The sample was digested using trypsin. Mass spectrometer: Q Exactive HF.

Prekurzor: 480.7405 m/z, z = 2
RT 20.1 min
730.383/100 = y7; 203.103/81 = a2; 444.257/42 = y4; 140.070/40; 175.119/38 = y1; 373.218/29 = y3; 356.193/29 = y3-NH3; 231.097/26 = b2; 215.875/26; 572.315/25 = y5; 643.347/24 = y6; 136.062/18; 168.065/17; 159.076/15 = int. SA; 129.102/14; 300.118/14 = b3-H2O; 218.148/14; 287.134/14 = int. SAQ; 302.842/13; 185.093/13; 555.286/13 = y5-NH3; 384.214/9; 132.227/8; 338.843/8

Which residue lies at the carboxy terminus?
R, that is, arginine.

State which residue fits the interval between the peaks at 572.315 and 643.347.
Here the gap is 71.032, a match for alanine (A) with its residue mass of 71.037.

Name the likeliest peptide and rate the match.
TESAQAPTR
Confidence in the match: 0.99

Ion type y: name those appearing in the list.
y1, y3, y4, y5, y6 and y7.